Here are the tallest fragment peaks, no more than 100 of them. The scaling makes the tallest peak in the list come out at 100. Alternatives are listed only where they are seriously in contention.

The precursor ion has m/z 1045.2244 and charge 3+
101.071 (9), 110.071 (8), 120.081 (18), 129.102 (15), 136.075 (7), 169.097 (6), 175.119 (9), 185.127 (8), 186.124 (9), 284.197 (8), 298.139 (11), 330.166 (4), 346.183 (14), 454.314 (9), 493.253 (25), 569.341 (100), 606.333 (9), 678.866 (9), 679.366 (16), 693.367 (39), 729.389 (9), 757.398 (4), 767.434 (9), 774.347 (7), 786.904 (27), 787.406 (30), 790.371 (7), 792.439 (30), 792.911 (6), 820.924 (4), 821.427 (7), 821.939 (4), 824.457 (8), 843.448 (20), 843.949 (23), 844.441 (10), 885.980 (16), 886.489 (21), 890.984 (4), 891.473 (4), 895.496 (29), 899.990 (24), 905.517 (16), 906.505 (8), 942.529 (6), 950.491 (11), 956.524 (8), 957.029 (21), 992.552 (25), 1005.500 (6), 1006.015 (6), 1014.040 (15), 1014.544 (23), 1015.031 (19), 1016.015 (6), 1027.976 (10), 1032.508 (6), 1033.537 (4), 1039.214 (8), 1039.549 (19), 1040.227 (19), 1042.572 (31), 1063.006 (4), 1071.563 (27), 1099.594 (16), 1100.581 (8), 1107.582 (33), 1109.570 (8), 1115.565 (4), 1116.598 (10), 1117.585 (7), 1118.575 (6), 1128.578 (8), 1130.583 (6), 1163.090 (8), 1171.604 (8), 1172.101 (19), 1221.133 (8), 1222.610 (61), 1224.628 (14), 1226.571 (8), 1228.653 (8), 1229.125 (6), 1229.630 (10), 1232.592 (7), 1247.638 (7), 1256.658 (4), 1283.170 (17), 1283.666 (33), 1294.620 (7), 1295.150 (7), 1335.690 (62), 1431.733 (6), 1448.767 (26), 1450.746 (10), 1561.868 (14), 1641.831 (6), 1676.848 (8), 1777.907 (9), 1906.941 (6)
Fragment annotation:
- 175.119: y1+
- 346.183: y3+
- 493.253: y4+
- 606.333: y5+
- 693.367: y6+
- 792.439: y7+
- 905.517: y8+
- 992.552: y9+
- 1107.582: y10+
- 1222.610: y11+
- 1335.690: y12+
- 1448.767: y13+
- 1561.868: y14+
- 1777.907: y16+
- 1906.941: y17+
- 1283.170: y24++
- 454.314: b4+
- 569.341: b5+
- 767.434: b7+
- 824.457: b8+
- 895.496: b9+
- 1042.572: b10+
- 1099.594: b11+
- 678.866: b13++
- 729.389: b14++
- 786.904: b15++
- 843.448: b16++
- 899.990: b17++
- 956.524: b18++
- 1014.040: b19++
- 1071.563: b20++
- 1171.604: b22++
- 1221.133: b23++
- 1431.733: y13-NH3+
- 890.984: b17-H2O++
- 891.473: b17-NH3++
- 1163.090: b22-NH3++
- 1039.214: prec-H2O+++
- 1039.549: prec-NH3+++
- 185.127: internal LA
- 186.124: internal GK
- 330.166: internal TDL
- 120.081: imm(F)
- 787.406: b15++ isotope
- 843.949: b16++ isotope
- 1014.544: b19++ isotope
- 1172.101: b22++ isotope
- 1283.666: y24++ isotope
Proposed sequence: RLLADPTGAFGKETDLLLDDSLVSIFGNR
Probability: 99%
Modifications: none
Molecular formula: C139H225N37O45
Explained intensity: 68%
Cleavages seen: 23 of 28
Source protein: Peroxiredoxin-5, mitochondrial (PRDX5, P30044)
Location: 148-176
Neutral mass: 3132.651 Da
Order not fixed by the main ion series: R1-A4, P6-T7, G27-N28

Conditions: The sample is from Homo sapiens. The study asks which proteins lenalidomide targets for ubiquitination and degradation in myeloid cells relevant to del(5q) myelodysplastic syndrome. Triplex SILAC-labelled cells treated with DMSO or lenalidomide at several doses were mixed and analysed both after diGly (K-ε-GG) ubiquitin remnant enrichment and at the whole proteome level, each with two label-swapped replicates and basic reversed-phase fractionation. Sample conditions: extract: whole proteome; method: triplex SILAC (light/medium/heavy), basic reversed-phase fractionation, Q Exactive; silac mix: light DMSO, medium lenalidomide 1 uM, heavy lenalidomide 10 uM; fraction: 03. Method used for fragmentation: HCD.